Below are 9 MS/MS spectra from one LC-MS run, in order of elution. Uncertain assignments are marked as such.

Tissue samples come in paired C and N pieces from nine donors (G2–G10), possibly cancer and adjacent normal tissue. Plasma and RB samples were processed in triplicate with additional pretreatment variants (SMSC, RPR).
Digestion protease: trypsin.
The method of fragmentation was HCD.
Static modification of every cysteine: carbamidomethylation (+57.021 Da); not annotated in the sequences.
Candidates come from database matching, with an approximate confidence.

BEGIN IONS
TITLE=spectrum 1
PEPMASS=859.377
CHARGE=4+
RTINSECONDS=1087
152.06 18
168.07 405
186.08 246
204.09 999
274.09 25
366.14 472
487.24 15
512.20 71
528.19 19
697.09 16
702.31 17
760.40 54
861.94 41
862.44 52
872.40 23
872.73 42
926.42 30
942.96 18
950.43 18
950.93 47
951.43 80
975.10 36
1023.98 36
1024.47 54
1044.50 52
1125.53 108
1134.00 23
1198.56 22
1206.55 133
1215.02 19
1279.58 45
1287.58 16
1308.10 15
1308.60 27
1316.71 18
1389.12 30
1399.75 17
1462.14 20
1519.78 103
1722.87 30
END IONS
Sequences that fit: not identified

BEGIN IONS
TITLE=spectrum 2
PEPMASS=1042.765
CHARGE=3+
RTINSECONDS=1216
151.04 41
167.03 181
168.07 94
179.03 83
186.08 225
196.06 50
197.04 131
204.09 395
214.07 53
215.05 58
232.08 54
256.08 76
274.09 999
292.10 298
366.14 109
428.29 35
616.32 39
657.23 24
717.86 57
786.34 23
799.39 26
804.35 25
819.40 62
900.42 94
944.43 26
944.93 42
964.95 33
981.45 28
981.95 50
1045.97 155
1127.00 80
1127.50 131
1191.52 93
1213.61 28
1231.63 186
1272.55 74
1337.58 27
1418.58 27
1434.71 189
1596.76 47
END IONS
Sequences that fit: no peptide assigned

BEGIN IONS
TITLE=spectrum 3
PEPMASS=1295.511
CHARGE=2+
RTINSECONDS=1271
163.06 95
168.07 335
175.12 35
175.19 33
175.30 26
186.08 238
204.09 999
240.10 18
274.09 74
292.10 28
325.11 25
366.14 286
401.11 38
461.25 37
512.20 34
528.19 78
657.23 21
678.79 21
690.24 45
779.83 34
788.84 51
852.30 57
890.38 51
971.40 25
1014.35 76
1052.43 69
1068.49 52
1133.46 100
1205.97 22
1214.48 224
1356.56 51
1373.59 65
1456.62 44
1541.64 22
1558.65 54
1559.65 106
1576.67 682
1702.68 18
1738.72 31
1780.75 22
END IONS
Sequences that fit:
1) QECYAFNGTQR with an N-glycan of about 1216 Da, composition not settled - 90%
Interpreted peaks:
m/z 204.09: HexNAc oxonium
m/z 1576.67: Y1
m/z 168.07: HexNAc-2H2O oxonium
m/z 366.14: HexHexNAc oxonium
m/z 186.08: HexNAc-H2O oxonium
m/z 1133.46: Y5²⁺
m/z 528.19: Hex2HexNAc oxonium
m/z 1052.43: Y4²⁺
m/z 1373.59: Y0
m/z 890.38: Y2²⁺
m/z 788.84: Y1²⁺
m/z 401.11: b(3)-NH3
m/z 461.25: y(4)
m/z 175.12: y(1)
m/z 971.40: Y3²⁺
m/z 240.10: b(2)-H2O

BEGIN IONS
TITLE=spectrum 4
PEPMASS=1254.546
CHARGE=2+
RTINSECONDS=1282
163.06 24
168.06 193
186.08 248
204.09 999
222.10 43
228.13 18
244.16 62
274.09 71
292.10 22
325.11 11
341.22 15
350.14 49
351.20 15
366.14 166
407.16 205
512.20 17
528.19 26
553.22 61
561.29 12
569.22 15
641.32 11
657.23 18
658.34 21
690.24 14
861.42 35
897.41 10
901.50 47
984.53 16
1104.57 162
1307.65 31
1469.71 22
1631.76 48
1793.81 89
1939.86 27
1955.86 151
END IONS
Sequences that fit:
1) LNLTTDPK with an N-glycan of about 1607 Da, composition not settled - 90%
Interpreted peaks:
m/z 204.09: HexNAc oxonium
m/z 186.08: HexNAc-H2O oxonium
m/z 168.06: HexNAc-2H2O oxonium
m/z 366.14: HexHexNAc oxonium
m/z 1104.57: Y1
m/z 1793.81: Y5
m/z 244.16: y(2)
m/z 1631.76: Y4
m/z 901.50: Y0
m/z 1307.65: Y2
m/z 528.19: Hex2HexNAc oxonium
m/z 1469.71: Y3
m/z 658.34: b(6)
m/z 228.13: b(2)
m/z 512.20: HexHexNAcFuc oxonium
m/z 341.22: b(3)
m/z 561.29: y(5)
m/z 641.32: b(6)-NH3
m/z 897.41: Y5²⁺

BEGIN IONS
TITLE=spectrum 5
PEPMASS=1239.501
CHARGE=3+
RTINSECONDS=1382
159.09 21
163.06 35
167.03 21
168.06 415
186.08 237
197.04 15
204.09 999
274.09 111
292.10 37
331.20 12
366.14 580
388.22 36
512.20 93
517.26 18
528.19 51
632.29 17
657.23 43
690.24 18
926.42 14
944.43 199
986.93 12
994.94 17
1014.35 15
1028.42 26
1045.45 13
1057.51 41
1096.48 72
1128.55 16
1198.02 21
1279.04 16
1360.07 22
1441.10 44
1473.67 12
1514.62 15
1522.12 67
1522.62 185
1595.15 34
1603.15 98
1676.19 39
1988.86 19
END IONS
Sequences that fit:
1) WNNTGCQALPSQDEGPSK plus an N-glycan near 1728 Da; its composition is open - 90%
Interpreted peaks:
m/z 204.09: HexNAc oxonium
m/z 366.14: HexHexNAc oxonium
m/z 168.06: HexNAc-2H2O oxonium
m/z 186.08: HexNAc-H2O oxonium
m/z 944.43: y(9)
m/z 512.20: HexHexNAcFuc oxonium
m/z 1096.48: Y1²⁺
m/z 528.19: Hex2HexNAc oxonium
m/z 1441.10: Y5²⁺
m/z 1057.51: y(10)
m/z 388.22: y(4)
m/z 1028.42: b(9)-NH3
m/z 1360.07: Y4²⁺
m/z 159.09: imm W
m/z 1198.02: Y2²⁺
m/z 1988.86: Y0
m/z 517.26: y(5)
m/z 632.29: y(6)
m/z 994.94: Y0²⁺
m/z 1128.55: y(11)
m/z 1279.04: Y3²⁺
m/z 926.42: y(9)-H2O
m/z 1045.45: b(9)
m/z 1473.67: y(14)
m/z 331.20: y(3)

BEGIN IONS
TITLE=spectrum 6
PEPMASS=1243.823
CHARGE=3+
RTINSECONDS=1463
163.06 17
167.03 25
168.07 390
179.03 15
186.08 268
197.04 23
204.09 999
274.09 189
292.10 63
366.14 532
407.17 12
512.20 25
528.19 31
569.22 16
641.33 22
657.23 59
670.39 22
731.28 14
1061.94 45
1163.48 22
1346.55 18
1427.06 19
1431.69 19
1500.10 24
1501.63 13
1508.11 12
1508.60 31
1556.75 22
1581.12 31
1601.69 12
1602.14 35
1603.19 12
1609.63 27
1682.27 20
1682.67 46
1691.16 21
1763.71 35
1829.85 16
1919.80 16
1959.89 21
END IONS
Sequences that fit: unidentified

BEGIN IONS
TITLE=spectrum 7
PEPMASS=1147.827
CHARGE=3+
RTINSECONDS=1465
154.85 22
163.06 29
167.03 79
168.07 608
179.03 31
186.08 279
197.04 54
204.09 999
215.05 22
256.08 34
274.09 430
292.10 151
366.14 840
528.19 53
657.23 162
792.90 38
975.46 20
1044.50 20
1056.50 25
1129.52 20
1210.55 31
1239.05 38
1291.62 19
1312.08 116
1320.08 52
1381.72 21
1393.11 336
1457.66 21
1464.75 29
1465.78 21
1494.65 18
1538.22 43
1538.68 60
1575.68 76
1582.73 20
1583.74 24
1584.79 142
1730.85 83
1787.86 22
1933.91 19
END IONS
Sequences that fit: unknown

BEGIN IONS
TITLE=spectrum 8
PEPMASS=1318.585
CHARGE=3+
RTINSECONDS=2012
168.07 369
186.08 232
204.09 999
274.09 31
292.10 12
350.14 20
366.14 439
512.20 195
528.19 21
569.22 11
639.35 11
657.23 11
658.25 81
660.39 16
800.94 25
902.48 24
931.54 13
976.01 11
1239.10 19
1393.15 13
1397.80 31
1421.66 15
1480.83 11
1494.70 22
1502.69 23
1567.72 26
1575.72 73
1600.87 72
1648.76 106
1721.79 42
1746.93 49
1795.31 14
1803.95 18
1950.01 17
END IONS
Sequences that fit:
1) VPGN(HexNAc5Hex5Fuc1NeuAc2)VTAVLGETLK via the M+2 peak - 90%
Mods: an N-glycan of composition HexNAc5Hex5Fuc1NeuAc2 on N4; Share of listed intensity explained: 84%
Interpreted peaks:
m/z 204.09: HexNAc oxonium
m/z 366.14: HexHexNAc oxonium
m/z 168.07: HexNAc-2H2O oxonium
m/z 186.08: HexNAc-H2O oxonium
m/z 512.20: HexHexNAcFuc oxonium
m/z 1600.87: Y1
m/z 1746.93: Y1+Fuc
m/z 274.09: NeuAc-H2O oxonium
m/z 1397.80: Y0
m/z 800.94: Y1²⁺
m/z 902.48: Y2²⁺
m/z 528.19: Hex2HexNAc oxonium
m/z 1803.95: Y2
m/z 1950.01: Y2+Fuc
m/z 660.39: y(6)
m/z 931.54: y(9)
m/z 292.10: NeuAc oxonium
m/z 639.35: b(7)
m/z 657.23: HexHexNAcNeuAc oxonium

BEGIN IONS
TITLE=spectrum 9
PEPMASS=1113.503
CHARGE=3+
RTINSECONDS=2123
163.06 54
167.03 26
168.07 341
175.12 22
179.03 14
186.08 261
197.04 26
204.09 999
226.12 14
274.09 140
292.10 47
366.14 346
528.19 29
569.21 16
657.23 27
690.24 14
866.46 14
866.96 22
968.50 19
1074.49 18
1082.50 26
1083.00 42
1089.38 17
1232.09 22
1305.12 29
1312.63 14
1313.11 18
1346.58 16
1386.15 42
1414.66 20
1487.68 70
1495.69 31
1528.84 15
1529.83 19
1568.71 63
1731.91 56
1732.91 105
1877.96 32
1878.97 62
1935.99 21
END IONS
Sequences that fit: no reliable match